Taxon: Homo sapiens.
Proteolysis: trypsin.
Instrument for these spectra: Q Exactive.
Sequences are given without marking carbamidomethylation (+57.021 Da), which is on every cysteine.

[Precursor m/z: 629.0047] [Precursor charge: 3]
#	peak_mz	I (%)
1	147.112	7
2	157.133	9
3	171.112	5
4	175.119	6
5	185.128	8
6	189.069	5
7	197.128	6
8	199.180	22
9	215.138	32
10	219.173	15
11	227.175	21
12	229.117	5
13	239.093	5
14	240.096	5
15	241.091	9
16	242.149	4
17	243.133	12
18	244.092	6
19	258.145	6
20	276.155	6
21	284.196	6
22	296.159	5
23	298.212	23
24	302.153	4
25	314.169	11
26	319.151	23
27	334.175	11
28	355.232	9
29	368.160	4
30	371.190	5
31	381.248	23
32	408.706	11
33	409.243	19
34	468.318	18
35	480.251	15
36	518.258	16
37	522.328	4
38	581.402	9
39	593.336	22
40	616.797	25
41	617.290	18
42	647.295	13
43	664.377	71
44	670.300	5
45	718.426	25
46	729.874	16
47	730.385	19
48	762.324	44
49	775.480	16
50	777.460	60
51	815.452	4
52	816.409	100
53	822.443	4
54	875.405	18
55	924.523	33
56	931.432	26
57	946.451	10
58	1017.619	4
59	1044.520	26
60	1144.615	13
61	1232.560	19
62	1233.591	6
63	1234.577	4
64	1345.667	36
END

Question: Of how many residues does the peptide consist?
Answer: Its length is 17 residues.

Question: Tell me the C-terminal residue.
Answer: K = lysine.

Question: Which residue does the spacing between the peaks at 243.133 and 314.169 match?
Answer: Taking the difference yields 71.036, in agreement with alanine (A), residue mass 71.037.

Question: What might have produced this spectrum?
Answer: ELAILLGMLDPAEKDEK - almost certain, 99%

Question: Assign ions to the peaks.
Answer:
- y(1), 147.112
- y(2), 276.155
- y(7), 816.409
- y(7)²⁺, 408.706
- y(8), 931.432
- y(9), 1044.520
- y(11), 1232.560
- y(11)²⁺, 616.797
- y(12), 1345.667
- y(13)²⁺, 729.874
- b(2), 243.133
- b(3), 314.169
- y(2)-H2O, 258.145
- b(3)-H2O, 296.159
- b(4)-H2O, 409.243
- b(5)-H2O, 522.328
- a(2), 215.138
- internal-LLG, 284.196
- internal-LAI, 298.212
- internal-LGM, 302.153
- internal-PAEKDE, 670.300

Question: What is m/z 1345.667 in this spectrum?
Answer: At m/z 1345.667: y(12), corresponding to the last 12 residues (LGMLDPAEKDEK), charge 1+.

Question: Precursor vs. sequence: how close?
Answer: The mass error is +0.5 ppm, as the calculated m/z is 629.0044.

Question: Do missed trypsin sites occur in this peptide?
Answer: The enzyme failed to cut after K14, giving a count of 1.

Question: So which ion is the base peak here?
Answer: The peak at m/z 816.409 is assigned to y(7), which represents the last 7 residues (PAEKDEK), charge 1+.